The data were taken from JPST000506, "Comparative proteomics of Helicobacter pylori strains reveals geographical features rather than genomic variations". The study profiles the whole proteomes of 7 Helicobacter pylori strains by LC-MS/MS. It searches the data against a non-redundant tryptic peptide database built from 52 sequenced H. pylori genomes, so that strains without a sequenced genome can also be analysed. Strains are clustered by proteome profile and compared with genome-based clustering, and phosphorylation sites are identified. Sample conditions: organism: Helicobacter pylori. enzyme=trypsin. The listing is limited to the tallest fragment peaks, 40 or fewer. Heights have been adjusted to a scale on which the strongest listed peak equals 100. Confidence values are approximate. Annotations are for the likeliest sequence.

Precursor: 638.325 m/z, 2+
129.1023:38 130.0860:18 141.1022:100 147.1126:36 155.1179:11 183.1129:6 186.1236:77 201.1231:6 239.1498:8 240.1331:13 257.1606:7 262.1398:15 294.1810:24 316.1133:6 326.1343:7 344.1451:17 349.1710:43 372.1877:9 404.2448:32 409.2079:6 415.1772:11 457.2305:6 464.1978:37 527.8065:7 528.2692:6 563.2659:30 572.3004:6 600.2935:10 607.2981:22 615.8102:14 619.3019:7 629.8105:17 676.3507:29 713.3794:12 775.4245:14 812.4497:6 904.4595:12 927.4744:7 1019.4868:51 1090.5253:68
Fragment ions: {"y1": 147.1126, "y2": 262.1398, "y3": 349.1710, "y4": 464.1978, "y5": 563.2659, "y6": 676.3507, "y7": 775.4245, "y8": 904.4595, "y9": 1019.4868, "y10": 1090.5253, "b1": 186.1236, "b2": 257.1606, "b3": 372.1877, "b5": 600.2935, "b6": 713.3794, "b7": 812.4497, "b8": 927.4744, "y1-18": 129.1023, "y1-17": 130.0860, "b2-18": 239.1498, "b2-17": 240.1331, "a5": 572.3004, "prec-17^2": 629.8105, "internal-ADE": 316.1133, "internal-DEV-18": 326.1343, "internal-DEV": 344.1451, "internal-DEVI": 457.2305}
Sequences that fit: {"(cam)-KADEVIVDSDK": "likely, 75%", "K(cam)ADEVIVDSDK": "long shot, 10%"}
Too few site-determining ions to place the modification firmly.